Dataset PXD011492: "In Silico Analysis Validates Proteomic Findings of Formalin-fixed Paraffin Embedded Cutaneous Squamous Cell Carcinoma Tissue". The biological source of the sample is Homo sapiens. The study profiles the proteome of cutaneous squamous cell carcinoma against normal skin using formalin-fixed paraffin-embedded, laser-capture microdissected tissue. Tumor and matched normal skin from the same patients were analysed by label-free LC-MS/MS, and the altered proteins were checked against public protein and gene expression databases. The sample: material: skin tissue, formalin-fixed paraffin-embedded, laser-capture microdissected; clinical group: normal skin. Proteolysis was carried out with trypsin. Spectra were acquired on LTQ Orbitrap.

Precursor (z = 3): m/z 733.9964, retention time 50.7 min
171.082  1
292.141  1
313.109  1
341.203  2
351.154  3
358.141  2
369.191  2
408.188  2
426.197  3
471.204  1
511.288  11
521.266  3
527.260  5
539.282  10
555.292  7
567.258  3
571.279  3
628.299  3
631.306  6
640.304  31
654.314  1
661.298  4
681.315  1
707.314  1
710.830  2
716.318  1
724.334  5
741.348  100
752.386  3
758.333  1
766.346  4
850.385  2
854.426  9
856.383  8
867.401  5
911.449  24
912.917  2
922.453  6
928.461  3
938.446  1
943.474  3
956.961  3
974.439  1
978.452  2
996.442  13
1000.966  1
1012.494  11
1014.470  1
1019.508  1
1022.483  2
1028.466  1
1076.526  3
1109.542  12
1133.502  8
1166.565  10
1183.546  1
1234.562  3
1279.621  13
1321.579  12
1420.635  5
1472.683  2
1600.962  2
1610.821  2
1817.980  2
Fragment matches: y3 (369.191), y5 (527.260), y8 (867.401), y9 (996.442), y10 (1133.502), y10++ (567.258), y11 (1234.562), y12 (1321.579), y12++ (661.298), y13 (1420.635), y13++ (710.830), y15++ (856.383), y16++ (912.917), y19++ (1028.466), y8-NH3 (850.385), y9-H2O (978.452), y14-NH3++ (766.346), b4-H2O (358.141)
Hits:
  [Carbamidomethyl]-SGSSLYQVSTHEQPDSAHGR (moderate, 65%)
Measured neutral mass: 2198.967 Da